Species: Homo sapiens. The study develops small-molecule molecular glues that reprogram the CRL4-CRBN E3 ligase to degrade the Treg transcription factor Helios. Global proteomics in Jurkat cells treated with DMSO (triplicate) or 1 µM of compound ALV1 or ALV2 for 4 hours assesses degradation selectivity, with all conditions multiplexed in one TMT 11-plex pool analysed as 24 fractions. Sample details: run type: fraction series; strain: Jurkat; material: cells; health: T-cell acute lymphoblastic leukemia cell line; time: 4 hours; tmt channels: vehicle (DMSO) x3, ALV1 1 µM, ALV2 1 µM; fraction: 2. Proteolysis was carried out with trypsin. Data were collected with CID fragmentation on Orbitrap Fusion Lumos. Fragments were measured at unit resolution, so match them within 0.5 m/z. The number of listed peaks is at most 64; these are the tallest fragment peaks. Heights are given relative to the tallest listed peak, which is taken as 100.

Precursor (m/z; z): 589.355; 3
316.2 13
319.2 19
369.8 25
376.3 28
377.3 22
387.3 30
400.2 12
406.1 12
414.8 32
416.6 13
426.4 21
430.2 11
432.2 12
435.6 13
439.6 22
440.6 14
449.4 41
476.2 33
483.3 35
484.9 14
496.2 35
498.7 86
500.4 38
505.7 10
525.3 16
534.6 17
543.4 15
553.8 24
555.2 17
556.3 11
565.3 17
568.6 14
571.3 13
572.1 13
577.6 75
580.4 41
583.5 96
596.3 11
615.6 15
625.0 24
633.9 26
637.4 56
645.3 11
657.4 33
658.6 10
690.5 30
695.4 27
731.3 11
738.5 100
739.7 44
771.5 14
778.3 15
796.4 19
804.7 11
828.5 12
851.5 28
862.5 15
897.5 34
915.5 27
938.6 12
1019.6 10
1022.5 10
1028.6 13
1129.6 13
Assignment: [TMT6plex]-LSLNNGSITHLVIR, almost certain, 99%
PTMs: a TMT 6/10/11-plex tag on the N-terminus | Explained intensity: 57% | Bond coverage: 12 of 13 | From protein: Serine/threonine-protein phosphatase PGAM5, mitochondrial (PGAM5, Q96HS1) | Position in protein: 252-265 | Organism: Homo sapiens | Residues the ladder does not order: L1-S2
Assigned peaks:
- y3, 387.3
- y4, 500.4
- y5, 637.4
- y5^2, 319.2
- y6, 738.5
- y7, 851.5
- y7^2, 426.4
- y8, 938.6
- y9^2, 498.7
- b2, 430.2
- b3, 543.4
- b4, 657.4
- b5, 771.5
- b6, 828.5
- b7, 915.5
- b8, 1028.6
- b9, 1129.6
- b9^2, 565.3
- b10^2, 633.9
- b11^2, 690.5
- b12^2, 739.7
- b13^2, 796.4
- y4-NH3, 483.3
- b7-H2O, 897.5
- b7-H2O^2, 449.4
- b10-H2O^2, 625.0
- precursor-H2O^3, 583.5
- b4 M+1, 658.6